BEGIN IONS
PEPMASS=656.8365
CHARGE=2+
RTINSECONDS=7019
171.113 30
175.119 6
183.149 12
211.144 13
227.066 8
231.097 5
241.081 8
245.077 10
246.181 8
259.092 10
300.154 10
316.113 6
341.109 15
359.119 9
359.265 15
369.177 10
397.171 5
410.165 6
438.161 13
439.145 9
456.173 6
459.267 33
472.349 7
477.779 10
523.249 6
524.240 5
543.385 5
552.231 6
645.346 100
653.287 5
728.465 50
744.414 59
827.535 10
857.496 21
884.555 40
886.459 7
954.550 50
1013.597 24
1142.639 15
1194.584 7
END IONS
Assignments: 175.119 (y1); 459.267 (y4); 645.346 (y5); 744.414 (y6); 857.496 (y7); 954.550 (y8); 477.779 (y8^2); 245.077 (b2); 359.119 (b3); 456.173 (b4); 227.066 (b2-H2O); 341.109 (b3-H2O); 438.161 (b4-H2O); 439.145 (b4-NH3); 552.231 (b5-NH3); 183.149 (int. PL-CO); 211.144 (int. PL)
Call: EDNPLVWGNIR
Certainty: 99%
Other possibilities: none
Modifications: none | Monoisotopic mass: 1311.6571 Da | Precursor error: +1.0 ppm | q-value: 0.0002 | Protein match: Large ribosomal subunit protein uL30 (rpmD, O67562) | Protein's organism: Aquifex aeolicus | Neutral mass: 1311.658 Da

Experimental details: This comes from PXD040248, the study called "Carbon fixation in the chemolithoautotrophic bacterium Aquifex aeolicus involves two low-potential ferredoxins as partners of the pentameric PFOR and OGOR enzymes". Organism of origin: Aquifex aeolicus. Shotgun proteomic profiling of the chemolithoautotrophic hyperthermophile Aquifex aeolicus grown on hydrogen, thiosulfate and CO2, to check which carbon fixation enzymes (reverse TCA cycle, putative Wood-Ljungdahl-like pathway) are produced. These two runs are duplicate total-protein extracts prepared with the S-Trap method; there is no experimental contrast. The sample was digested using trypsin. Instrument: Q Exactive; fragmentation: HCD.